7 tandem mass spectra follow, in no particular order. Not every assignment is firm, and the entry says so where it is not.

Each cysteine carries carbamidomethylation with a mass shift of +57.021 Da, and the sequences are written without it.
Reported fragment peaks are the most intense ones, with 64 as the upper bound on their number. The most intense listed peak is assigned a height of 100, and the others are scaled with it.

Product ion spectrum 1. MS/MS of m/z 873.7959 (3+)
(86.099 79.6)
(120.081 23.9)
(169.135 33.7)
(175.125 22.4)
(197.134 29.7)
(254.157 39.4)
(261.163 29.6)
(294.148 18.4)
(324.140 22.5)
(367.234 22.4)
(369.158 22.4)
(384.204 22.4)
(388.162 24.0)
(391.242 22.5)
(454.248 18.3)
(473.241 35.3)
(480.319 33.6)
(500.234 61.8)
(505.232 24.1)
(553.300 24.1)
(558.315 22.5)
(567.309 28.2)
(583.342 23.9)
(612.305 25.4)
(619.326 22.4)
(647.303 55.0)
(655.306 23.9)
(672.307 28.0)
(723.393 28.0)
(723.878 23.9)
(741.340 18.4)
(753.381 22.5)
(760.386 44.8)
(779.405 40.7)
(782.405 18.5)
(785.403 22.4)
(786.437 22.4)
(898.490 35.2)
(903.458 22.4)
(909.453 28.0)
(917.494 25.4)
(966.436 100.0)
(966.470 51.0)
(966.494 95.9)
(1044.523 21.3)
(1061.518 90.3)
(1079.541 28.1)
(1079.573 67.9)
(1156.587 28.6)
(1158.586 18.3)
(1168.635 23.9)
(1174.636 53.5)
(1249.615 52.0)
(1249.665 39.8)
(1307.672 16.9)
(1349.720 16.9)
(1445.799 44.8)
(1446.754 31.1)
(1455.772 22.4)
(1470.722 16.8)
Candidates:
1. IEQEFLTEALPVGLIGMNCILMK, probability 0.90
Formula: C117H195N27O34S3
Calculated mass: 2618.3522 Da
Protein: Ribonucleoside-diphosphate reductase subunit M2 B (RRM2B, Q7LG56)
Assigned peaks: 86.10 Imm-L/I; 120.08 Imm-F; 367.23 internal LPVG; 391.24 y3; 480.32 internal PVGLI; 500.23 b4; 647.30 b5; 723.39 y13^2; 760.39 b6; 909.45 y7; 966.47 y8; 1061.52 b9; 1079.54 y9; 1156.59 b10-18; 1249.67 y11

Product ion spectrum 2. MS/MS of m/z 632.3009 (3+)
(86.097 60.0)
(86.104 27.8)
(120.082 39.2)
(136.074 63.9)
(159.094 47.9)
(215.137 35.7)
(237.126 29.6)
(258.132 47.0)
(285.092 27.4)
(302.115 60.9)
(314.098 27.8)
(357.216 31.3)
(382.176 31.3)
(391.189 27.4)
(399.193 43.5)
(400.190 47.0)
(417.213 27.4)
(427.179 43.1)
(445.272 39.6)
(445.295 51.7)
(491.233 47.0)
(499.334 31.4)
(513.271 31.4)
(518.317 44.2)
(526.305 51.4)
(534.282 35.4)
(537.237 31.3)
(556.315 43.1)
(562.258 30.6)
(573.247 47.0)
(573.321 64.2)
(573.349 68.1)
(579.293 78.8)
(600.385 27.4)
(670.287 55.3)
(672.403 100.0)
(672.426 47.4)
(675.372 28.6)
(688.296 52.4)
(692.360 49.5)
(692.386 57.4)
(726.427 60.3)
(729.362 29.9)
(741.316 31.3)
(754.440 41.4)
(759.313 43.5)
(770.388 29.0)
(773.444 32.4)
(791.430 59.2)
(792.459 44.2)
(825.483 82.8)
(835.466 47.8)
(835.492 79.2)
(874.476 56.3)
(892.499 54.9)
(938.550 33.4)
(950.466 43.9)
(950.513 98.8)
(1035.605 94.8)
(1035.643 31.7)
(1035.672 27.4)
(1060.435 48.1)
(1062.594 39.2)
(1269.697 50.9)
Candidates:
1. EDSLQDAWDYVQAQVK, probability 0.90
Formula: C83H123N21O30
Calculated mass: 1893.8745 Da
Protein: CD82 antigen (CD82, P27701)
Assigned peaks: 86.10 Imm-L/I; 136.07 Imm-Y; 159.09 Imm-W; 314.10 b3-18; 357.22 y3-17; 427.18 b4-18; 445.27 y4; 556.32 y5-17; 573.25 b5; 672.40 y6; 741.32 b7-18; 759.31 b7; 835.47 y7; 1060.44 b9

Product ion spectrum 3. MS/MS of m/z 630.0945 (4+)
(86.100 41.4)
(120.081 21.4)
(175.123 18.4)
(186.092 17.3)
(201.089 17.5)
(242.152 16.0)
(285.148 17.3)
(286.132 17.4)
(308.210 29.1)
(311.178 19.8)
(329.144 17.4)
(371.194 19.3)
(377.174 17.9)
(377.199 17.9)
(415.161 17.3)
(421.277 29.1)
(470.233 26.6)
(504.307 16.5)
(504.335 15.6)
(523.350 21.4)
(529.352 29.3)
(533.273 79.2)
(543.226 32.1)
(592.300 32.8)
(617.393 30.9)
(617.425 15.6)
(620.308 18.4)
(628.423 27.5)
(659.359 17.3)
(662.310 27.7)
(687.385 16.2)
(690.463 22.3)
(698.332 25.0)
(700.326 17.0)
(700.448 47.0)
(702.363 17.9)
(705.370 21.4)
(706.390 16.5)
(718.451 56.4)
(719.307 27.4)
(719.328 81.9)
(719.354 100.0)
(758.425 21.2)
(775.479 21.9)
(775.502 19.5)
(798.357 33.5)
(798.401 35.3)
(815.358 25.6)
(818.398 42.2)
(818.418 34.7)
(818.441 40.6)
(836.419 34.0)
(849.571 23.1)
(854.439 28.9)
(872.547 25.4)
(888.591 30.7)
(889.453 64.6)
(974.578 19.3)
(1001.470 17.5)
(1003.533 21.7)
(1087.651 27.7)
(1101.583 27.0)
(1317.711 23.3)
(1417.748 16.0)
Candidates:
1. LPPLPVTPGMEGAGVVIAVGEGVSDR, probability 0.90
Formula: C111H185N29O35S
Calculated mass: 2516.3309 Da
Protein: Synaptic vesicle membrane protein VAT-1 homolog (VAT1, Q99536)
Assigned peaks: 377.17 y3; 415.16 internal PGME; 421.28 b4; 533.27 y5; 617.39 b6; 662.31 y6; 700.45 b7-18; 718.45 b7; 719.33 y7; 818.40 y8; 889.45 y9; 1101.58 y11; 1317.71 b14

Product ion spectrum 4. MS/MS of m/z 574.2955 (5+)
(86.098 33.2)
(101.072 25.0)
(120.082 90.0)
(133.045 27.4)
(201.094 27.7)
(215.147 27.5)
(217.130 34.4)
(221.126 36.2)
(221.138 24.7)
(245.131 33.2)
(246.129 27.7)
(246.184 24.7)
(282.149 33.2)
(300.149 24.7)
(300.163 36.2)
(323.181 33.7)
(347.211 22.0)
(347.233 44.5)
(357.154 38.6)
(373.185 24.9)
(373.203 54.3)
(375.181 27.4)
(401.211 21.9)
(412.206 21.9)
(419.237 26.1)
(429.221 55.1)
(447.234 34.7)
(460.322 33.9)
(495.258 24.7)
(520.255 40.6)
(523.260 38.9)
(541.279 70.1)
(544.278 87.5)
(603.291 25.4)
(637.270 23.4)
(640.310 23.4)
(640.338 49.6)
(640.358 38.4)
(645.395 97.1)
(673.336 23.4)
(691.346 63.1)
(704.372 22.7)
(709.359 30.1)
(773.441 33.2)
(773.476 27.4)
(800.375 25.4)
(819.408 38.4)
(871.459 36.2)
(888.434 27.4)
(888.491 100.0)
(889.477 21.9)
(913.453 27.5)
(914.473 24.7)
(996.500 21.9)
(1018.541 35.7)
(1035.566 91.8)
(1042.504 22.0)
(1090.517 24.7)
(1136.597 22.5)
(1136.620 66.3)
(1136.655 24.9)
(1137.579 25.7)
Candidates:
1. EAVFPFQPGSVAEVCITFDQANLTVK, probability 0.90
Formula: C130H199N31O40S
Calculated mass: 2866.4211 Da
Protein: Galectin-1 (LGALS1, P09382)
Assigned peaks: 86.10 Imm-L/I; 101.07 Imm-Q; 120.08 Imm-F; 133.05 Imm-C(cam); 245.13 internal FP; 246.18 y2; 282.15 b3-18; 347.23 y3; 429.22 b4-18; 520.26 internal FPFQ; 544.28 b5; 645.40 y6; 673.34 b6-18; 691.35 b6; 773.44 y7; 819.41 b7; 871.46 y8-17; 888.49 y8; 1018.54 y9-17; 1035.57 y9; 1042.50 b10-18; 1136.60 y10

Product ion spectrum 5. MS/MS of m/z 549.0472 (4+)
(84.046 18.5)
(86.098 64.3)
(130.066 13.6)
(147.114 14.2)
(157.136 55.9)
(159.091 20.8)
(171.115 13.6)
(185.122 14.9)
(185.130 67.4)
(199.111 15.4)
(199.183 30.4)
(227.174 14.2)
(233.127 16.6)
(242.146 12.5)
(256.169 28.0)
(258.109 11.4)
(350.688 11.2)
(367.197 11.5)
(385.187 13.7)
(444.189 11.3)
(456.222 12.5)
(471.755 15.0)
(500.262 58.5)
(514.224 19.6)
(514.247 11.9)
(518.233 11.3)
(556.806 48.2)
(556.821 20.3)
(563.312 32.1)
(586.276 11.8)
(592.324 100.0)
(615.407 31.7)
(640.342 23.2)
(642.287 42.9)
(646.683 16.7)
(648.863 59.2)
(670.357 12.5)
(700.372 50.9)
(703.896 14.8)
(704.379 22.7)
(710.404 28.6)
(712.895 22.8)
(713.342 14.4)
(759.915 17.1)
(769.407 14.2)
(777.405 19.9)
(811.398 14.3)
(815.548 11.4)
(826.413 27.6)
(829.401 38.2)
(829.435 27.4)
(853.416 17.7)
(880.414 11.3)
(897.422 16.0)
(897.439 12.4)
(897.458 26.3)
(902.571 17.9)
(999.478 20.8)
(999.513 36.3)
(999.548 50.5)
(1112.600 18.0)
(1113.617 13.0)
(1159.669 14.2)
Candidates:
1. ALAPTWEQLALGLEHSETVK, probability 0.99
Formula: C99H157N25O31
Calculated mass: 2192.1477 Da
Protein: Thioredoxin domain-containing protein 5 (TXNDC5, Q8NBS9)
Assigned peaks: 84.05 Imm-E-18; 86.10 Imm-L/I; 147.11 y1; 157.14 a2; 159.09 Imm-W; 171.12 internal LG; 185.13 b2; 199.11 internal PT; 256.17 b3; 258.11 internal EQ; 350.69 y6^2; 385.19 internal PTW; 444.19 internal WEQ; 471.76 y8^2; 500.26 y9^2; 556.81 y10^2; 563.31 y5; 592.32 y11^2; 640.34 b6; 646.68 y17^3; 648.86 y12^2; 670.36 y18^3; 700.37 y6; 703.90 y13-18^2; 704.38 y13-17^2; 712.90 y13^2; 769.41 b7; 777.41 y14^2; 811.40 y7-18; 829.40 y7; 880.41 b8-17; 897.44 b8; 999.51 y9; 1112.60 y10

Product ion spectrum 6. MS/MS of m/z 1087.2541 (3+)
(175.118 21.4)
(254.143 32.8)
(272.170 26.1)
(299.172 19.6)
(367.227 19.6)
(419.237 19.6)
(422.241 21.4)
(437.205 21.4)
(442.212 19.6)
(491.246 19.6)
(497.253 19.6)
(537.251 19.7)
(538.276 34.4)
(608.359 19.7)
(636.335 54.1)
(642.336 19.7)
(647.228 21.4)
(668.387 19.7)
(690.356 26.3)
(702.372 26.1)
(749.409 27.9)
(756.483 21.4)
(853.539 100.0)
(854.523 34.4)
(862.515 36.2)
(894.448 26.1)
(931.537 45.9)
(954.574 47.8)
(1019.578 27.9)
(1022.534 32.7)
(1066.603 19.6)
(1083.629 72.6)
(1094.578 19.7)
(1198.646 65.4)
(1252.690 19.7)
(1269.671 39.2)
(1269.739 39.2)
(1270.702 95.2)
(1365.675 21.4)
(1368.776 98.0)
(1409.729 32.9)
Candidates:
1. ALSIPPNIDVLLCEQEVVADETPAVQAVLR, probability 0.60
2. another sequence or form, probability 0.40
Assigned peaks: 175.12 y1; 299.17 internal AVQ; 422.24 internal IPPN; 636.34 internal PPNIDV; 756.48 y7; 853.54 y8; 954.57 y9; 1066.60 y10-17; 1083.63 y10; 1198.65 y11; 1269.67 y12

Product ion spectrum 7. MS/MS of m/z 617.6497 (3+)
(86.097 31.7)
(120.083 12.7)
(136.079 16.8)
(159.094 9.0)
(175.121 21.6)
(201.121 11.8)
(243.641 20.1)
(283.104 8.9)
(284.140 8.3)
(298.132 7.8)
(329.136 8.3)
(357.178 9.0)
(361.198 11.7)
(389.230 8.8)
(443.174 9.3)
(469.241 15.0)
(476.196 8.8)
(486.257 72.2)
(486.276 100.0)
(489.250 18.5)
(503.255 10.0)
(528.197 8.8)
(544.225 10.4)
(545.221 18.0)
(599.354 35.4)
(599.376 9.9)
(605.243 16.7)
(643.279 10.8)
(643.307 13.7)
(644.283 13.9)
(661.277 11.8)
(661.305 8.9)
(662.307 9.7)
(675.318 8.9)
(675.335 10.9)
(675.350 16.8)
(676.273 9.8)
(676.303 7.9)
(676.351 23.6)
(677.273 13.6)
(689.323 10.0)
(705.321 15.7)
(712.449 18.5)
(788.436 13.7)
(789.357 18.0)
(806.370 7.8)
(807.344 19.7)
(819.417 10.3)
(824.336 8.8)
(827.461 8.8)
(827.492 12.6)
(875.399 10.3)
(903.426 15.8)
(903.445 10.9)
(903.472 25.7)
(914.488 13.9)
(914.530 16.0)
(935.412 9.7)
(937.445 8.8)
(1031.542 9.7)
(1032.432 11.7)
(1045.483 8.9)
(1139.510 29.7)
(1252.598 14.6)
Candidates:
1. EGNFNVYLSDLIPVDR, probability 0.90
Formula: C83H127N21O27
Calculated mass: 1849.9210 Da
Protein: Polypeptide N-acetylgalactosaminyltransferase 5 (GALNT5, Q7Z7M9)
Assigned peaks: 86.10 Imm-L/I; 120.08 Imm-F; 136.08 Imm-Y; 175.12 y1; 243.64 y4^2; 283.10 b3-18; 469.24 y4-17; 486.28 y4; 544.23 b5-18; 599.35 y5; 643.28 b6-18; 644.28 b6-17; 661.31 b6; 712.45 y6; 806.37 b7-18; 807.34 b7-17; 827.46 y7; 914.49 y8; 937.45 b8; 1139.51 b10; 1252.60 b11

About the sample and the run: The material is from Homo sapiens. Digest: trypsin. MS instrument: TripleTOF 5600.